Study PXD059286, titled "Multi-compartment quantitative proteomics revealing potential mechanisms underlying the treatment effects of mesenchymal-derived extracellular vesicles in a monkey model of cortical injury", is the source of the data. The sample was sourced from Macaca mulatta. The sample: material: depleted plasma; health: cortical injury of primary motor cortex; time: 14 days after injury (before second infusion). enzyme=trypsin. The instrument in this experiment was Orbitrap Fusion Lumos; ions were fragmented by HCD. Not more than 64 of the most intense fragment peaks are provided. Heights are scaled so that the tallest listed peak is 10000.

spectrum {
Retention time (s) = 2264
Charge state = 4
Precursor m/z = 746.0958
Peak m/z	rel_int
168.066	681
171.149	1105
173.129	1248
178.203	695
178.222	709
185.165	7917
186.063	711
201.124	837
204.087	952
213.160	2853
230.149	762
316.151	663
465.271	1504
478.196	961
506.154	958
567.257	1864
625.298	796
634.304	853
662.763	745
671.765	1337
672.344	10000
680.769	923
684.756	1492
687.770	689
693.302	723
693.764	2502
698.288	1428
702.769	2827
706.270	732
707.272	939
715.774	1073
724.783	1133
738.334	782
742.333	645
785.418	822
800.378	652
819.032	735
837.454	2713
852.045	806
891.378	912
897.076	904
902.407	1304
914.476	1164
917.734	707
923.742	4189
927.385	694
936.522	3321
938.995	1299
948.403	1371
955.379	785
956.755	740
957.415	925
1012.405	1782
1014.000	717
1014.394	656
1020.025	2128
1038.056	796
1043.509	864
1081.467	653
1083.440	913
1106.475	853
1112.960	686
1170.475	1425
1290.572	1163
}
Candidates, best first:
- LVTDVTKKEDSC(cam)QLGHSAGPC(cam)MGM(ox)TSR 90%
PTMs: carbamidomethylation on C12, carbamidomethylation on C21 and oxidation on M24; Elemental formula: C119H201N37O44S4; Error: +1.0 ppm; Matched intensity: 33%; Cleavages seen: 9 of 26; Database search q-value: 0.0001; Observed mass: 2980.354 Da; Residues whose order the peaks leave open: T3-K7, K8-H16, P20-C21, G23-R27
Assigned peaks:
a2: 185.165
b2: 213.160
int. VTD: 316.151
y8²⁺: 478.196
y5: 567.257
y6: 698.288
y8-CH4SO: 891.378
y25³⁺: 923.742
y9-CH4SO: 948.403
y8: 955.379
y26³⁺: 956.755
y9: 1012.405
b19²⁺: 1014.000
y10: 1083.440
y11-CH4SO: 1106.475
y20²⁺: 1112.960
y11: 1170.475
Probable co-eluting peptide: SISC(cam)EEIPGQQSR, charge 2, m/z 745.85; its peaks: b2 201.124, y6 672.344, b6 706.270, y8 914.476, y9 1043.509, y11 1290.572